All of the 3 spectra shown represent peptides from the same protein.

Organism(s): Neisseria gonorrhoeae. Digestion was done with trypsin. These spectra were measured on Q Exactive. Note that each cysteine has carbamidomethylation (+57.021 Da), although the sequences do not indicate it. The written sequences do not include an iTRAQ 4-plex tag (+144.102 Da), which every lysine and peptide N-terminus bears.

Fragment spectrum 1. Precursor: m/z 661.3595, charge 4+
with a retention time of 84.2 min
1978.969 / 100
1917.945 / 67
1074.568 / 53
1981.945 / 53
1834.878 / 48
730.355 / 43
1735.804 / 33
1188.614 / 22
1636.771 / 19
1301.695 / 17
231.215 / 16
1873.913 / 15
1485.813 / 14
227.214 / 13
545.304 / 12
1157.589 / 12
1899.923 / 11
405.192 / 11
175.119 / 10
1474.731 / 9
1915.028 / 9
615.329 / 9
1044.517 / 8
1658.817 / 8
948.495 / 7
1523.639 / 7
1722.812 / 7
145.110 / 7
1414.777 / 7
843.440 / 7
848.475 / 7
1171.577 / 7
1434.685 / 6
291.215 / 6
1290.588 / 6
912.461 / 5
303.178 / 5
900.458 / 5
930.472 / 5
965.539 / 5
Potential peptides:
1. EMPLDISNIAILNPETNKADR (0.99)
Explained peaks: intact tag = 145.110, y1 = 175.119, b2 = 405.192, b4 = 615.329, b5 = 730.355, b6 = 843.440, y6 = 848.475, b7-H2O = 912.461, b7 = 930.472, b8 = 1044.517, y8 = 1074.568, b9 = 1157.589, y9-NH3 = 1171.577, y9 = 1188.614, y10 = 1301.695, y11 = 1414.777, y12 = 1485.813

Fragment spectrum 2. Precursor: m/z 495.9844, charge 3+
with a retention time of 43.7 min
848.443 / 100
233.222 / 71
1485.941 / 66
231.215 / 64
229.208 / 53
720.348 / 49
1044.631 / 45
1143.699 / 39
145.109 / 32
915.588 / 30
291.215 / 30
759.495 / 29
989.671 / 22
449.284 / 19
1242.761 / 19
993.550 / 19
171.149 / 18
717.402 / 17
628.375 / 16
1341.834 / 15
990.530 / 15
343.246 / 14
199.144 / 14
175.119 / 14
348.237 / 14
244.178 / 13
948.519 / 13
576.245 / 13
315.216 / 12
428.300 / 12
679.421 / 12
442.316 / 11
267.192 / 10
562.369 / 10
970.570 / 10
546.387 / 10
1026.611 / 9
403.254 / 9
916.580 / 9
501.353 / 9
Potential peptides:
1. VVVEGVNVVKR (0.99)
Explained peaks: intact tag = 145.109, y1 = 175.119, b1 = 244.178, b2 = 343.246, b3 = 442.316, y3 = 546.387, b5 = 628.375, y5 = 759.495, y7 = 915.588, y8-H2O = 1026.611, y8 = 1044.631, y9 = 1143.699, y10 = 1242.761, prec = 1485.941

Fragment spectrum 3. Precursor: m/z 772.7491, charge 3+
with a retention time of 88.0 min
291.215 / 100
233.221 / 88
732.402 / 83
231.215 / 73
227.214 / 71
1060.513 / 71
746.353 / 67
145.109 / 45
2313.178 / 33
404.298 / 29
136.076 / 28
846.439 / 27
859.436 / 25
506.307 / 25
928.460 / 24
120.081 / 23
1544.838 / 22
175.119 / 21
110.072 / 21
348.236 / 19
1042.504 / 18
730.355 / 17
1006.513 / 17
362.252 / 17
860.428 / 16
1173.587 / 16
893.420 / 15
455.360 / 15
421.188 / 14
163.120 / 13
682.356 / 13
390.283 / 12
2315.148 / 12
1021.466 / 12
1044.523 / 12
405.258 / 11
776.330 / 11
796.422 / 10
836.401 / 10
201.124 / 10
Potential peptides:
1. EM[+15.9949]PLDISNIAILNPETNK (0.99)
Explained peaks: intact tag = 145.109, int IS = 201.124, y1 = 291.215, y2 = 405.258, b2 = 421.188, y3 = 506.307, b5-CH4SO = 682.356, y5 = 732.402, b5 = 746.353, y6 = 846.439, b6 = 859.436, b7-H2O = 928.460, b8-H2O = 1042.504, b8 = 1060.513, b9 = 1173.587

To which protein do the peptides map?
Large ribosomal subunit protein uL24 (rplX, Q5F5T8).

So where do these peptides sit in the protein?
VVVEGVNVVKR (32-42), EMPLDISNIAILNPETNK (60-77), EMPLDISNIAILNPETNKADR (60-80).

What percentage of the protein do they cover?
The peptides cover 32 of the 107 residues, i.e. 30%.